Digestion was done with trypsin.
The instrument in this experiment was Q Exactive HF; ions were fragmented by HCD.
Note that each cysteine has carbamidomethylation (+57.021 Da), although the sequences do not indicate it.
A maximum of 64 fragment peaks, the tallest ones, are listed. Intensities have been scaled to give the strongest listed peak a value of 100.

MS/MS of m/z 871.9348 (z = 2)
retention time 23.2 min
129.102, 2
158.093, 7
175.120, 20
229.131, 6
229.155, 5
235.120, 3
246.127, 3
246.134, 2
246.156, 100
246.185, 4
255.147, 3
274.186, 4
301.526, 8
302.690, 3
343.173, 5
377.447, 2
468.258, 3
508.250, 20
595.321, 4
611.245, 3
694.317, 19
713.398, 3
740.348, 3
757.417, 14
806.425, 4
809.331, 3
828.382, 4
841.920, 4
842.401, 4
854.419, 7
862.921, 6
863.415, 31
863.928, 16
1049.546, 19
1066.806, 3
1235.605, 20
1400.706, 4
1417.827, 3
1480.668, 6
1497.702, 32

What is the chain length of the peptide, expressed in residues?
Residues: 15.

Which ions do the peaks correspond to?
175.12: y1 +R, 246.16: y2 +A, 508.25: y4 +FD, 694.32: y6 +AD, 809.33: y7 +D, 1400.71: y12, 343.17: b3 +RGE, 806.43: b7, 1049.55: b9 +KD, 1235.61: b11 +AD, 1497.70: b13 +FD, 158.09: y1-NH3, 229.13: y2-NH3, 1480.67: b13-NH3, 740.35: b13-H2O++, 862.92: prec-H2O++, 863.42: prec-NH3++

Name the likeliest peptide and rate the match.
RGELHNVKDADFDAR
ID confidence: very strong, 99%
Other candidates: n/a

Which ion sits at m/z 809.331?
The peak at m/z 809.331 is y7: the last 7 residues (DADFDAR), charge 1+.

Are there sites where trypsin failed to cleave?
Missed after R1 and K8; count 2.